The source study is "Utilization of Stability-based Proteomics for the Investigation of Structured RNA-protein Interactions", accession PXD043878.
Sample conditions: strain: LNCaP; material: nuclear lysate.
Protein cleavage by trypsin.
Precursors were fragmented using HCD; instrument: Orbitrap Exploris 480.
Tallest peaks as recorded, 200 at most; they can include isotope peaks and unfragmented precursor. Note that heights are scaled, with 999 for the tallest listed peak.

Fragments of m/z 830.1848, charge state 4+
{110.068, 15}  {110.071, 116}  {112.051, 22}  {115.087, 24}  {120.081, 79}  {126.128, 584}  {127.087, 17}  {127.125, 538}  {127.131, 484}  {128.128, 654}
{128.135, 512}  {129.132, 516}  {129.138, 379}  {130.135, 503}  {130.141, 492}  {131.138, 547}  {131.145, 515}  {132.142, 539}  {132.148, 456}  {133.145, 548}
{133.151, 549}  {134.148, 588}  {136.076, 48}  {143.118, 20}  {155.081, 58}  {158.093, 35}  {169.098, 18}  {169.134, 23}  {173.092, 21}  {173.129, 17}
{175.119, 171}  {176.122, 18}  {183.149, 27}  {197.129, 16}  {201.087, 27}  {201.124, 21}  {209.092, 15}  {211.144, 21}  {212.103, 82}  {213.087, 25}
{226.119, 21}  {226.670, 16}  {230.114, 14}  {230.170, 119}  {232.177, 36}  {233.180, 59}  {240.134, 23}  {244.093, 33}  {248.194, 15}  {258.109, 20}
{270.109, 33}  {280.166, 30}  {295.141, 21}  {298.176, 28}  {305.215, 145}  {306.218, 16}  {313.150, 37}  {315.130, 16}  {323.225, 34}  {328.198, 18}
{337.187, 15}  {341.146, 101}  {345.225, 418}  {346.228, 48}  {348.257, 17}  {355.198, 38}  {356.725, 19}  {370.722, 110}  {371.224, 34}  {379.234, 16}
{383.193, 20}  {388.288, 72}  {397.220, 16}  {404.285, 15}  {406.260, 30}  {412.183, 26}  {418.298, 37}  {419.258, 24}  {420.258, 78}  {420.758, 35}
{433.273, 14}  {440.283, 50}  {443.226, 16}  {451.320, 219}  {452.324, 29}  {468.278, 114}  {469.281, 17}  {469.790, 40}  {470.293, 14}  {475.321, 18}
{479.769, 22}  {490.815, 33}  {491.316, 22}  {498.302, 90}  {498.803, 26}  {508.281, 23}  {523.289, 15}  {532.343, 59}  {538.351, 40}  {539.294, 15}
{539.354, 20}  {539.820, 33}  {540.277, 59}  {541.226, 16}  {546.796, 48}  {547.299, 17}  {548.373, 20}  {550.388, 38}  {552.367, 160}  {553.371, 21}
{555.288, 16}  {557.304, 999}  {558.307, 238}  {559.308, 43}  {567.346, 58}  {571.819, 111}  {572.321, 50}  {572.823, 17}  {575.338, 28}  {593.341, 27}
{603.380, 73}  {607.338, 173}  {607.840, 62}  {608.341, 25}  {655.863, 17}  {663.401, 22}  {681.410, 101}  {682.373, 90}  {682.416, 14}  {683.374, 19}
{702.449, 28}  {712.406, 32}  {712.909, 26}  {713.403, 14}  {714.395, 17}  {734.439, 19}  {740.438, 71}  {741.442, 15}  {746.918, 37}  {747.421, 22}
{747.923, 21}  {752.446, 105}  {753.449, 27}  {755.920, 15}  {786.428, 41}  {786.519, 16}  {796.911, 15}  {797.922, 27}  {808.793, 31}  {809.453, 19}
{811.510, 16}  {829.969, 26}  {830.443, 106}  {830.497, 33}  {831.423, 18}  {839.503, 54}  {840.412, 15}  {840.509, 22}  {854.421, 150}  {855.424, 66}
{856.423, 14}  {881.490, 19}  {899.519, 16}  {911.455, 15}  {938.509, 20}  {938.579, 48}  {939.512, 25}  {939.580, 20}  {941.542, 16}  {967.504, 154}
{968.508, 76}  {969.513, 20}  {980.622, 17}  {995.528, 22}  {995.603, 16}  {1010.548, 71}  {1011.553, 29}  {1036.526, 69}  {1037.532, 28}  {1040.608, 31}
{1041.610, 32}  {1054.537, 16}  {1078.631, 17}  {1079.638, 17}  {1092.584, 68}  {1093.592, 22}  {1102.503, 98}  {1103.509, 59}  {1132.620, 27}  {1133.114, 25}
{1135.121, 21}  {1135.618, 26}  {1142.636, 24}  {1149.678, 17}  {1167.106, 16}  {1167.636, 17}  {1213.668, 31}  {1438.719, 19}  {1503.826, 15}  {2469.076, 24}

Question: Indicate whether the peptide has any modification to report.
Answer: Yes. The peptide carries the following: a TMTpro tag on the N-terminus, oxidation on M8 and a TMTpro tag on K27.

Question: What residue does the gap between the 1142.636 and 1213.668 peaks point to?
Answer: The gap amounts to 71.032; the matching residue is alanine (A) at residue mass 71.037.

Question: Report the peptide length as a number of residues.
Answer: Its length is 27 residues.

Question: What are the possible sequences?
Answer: [TMTpro]-LGQHVVGM[Oxidation]APLSVGSLDDEPGGEAETK[TMTpro] (confident, 99%)

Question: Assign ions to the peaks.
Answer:
  110.07 immonium H
  126.13 reporter ion
  127.13 reporter ion
  127.13 reporter ion
  128.13 reporter ion
  128.14 reporter ion
  129.13 reporter ion
  129.14 reporter ion
  130.14 reporter ion
  130.14 reporter ion
  131.14 reporter ion
  131.15 reporter ion
  132.14 reporter ion
  132.15 reporter ion
  133.15 reporter ion
  133.15 reporter ion
  134.15 reporter ion
  212.10 int PGG
  244.09 int GGE
  258.11 int GEA
  280.17 int PLS-18
  298.18 int PLS
  305.22 whole tag
  306.22 whole tag M+1
  315.13 int GGEA
  341.15 int EPGG
  370.72 b4(2+)
  371.22 b4(2+) M+1
  412.18 int PGGEA
  418.30 b1
  420.26 b5(2+)
  420.76 b5(2+) M+1
  451.32 y1
  452.32 y1 M+1
  469.79 b6(2+)
  470.29 b6(2+) M+1
  475.32 b2
  498.30 b7(2+)
  498.80 b7(2+) M+1
  541.23 int PGGEAE
  546.80 y8(2+)
  547.30 y8(2+) M+1
  552.37 y2
  553.37 y2 M+1
  571.82 b8(2+)
  572.32 b8(2+) M+1
  572.82 b8(2+) M+2
  603.38 b3
  607.34 b9(2+)
  607.84 b9(2+) M+1
  608.34 b9(2+) M+2
  655.86 b10(2+)
  663.40 y3-18
  681.41 y3
  682.42 y3 M+1
  712.41 b11(2+)
  712.91 b11(2+) M+1
  734.44 y4-18
  740.44 b4
  741.44 b4 M+1
  746.92 b12-18(2+)
  747.42 b12-18(2+) M+1
  747.92 b12-18(2+) M+2
  752.45 y4
  753.45 y4 M+1
  755.92 b12(2+)
  811.51 a5
  839.50 b5
  840.51 b5 M+1
  881.49 y5
  938.51 y6
  938.58 b6
  939.58 b6 M+1
  995.53 y7
  995.60 b7
  1078.63 b8-64
  1079.64 b8-64 M+1
  1092.58 y8
  1093.59 y8 M+1
  1142.64 b8
  1213.67 b9

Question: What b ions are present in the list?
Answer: b1, b2, b3, b4, b5, b6, b7, b8, b9, b10, b11 and b12.

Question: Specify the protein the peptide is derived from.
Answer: Elongation factor Ts, mitochondrial (TSFM, P43897), residues 256 to 282.

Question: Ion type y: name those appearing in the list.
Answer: y1, y2, y3, y4, y5, y6, y7 and y8.

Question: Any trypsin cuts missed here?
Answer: None.